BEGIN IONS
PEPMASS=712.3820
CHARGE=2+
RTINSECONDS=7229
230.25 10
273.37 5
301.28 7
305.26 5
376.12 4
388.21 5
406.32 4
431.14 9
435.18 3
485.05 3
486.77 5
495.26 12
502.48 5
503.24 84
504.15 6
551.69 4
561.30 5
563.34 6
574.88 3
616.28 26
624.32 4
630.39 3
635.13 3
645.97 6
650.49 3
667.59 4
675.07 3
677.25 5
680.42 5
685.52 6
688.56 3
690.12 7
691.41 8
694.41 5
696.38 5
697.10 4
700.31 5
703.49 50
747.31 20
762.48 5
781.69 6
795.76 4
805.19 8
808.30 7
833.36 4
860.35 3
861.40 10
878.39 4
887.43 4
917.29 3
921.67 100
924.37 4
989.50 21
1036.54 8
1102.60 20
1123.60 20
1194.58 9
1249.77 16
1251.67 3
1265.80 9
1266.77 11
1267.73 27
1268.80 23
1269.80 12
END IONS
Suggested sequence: (+229.16)-ASDLMNQIFR
Posterior probability: 0.99
Modified residues: a TMT 6/10/11-plex tag on the N-terminus
Share of listed intensity explained: 60%
Source protein: Uncharacterized protein (PAPYR_799, A0ABQ8UUH3)
Location: 48-57
Labelled peaks:
273.37	a_1
301.28	b_1
305.26	y_2-NH3
388.21	b_2
435.18	y_3
503.24	b_3
504.15	b_3 13C
563.34	y_4
616.28	b_4
677.25	y_5
703.49	precursor-H2O(2+)
747.31	b_5
808.30	y_6
861.40	b_6
921.67	y_7
989.50	b_7
1036.54	y_8
1102.60	b_8
1123.60	y_9
1249.77	b_9

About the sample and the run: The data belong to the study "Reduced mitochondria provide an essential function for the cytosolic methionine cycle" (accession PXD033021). Species of origin: Paratrimastix pyriformis. Experimental condition: material: cells; tmt channels: differential centrifugation subcellular fractions (LOPIT). The peptides come from proteins digested with trypsin. Fragmentation by CID; spectra measured on Orbitrap Fusion. Fragment masses are of low resolution, good to about 0.5 m/z.